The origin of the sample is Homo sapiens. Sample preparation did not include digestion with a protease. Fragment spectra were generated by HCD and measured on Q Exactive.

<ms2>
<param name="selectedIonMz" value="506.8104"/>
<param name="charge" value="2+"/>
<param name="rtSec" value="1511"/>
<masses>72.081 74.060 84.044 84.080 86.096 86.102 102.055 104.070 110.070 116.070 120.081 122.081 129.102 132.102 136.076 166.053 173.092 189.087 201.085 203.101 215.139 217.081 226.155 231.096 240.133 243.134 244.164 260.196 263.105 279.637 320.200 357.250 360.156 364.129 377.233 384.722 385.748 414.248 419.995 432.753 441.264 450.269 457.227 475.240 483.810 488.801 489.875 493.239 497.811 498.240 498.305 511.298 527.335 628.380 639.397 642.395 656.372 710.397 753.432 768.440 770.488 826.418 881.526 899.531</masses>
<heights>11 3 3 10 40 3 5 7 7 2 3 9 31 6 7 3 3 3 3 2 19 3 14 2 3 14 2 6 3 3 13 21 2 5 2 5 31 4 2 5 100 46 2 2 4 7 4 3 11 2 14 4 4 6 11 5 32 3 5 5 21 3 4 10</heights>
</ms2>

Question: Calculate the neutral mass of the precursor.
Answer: 1011.606 Da, found by subtracting 1.00728 from the m/z and multiplying the difference by 2.

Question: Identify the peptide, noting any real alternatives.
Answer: LEKREPKL (prob. 90%); else LEKREPLK (prob. 10%)

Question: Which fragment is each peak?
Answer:
y1 +L	132.102
y2 +K	260.196
y3 +P	357.250
y5 +RE	642.395
y6 +K	770.488
y6 2+	385.748
y7 +E	899.531
y7 2+	450.269
b2 +LE	243.134
b4 +KR	527.335
b5 +E	656.372
b6 +P	753.432
b7 +K	881.526
b7 2+	441.264
y6-NH3 2+	377.233
b7-NH3 2+	432.753
a2	215.139
a5	628.380
p-H2O 2+	497.811
int(PK)	226.155
int(EKR)	414.248
int(KREP)	511.298
imm(E-H2O)	84.044
imm(K-NH3)	84.080
imm(L/I)	86.096
imm(E)	102.055

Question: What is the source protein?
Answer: Ribosome production factor 2 homolog (RPF2, Q9H7B2), residues 19 to 26.

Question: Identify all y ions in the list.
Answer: y1, y2, y3, y5, y6 and y7.

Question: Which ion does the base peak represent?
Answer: The ion b7 2+ gives the peak at m/z 441.264; it corresponds to the first 7 residues (LEKREPK), charge 2+.

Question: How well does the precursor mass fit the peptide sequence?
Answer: m/z (calc) = 506.8111; error = -1.4 ppm.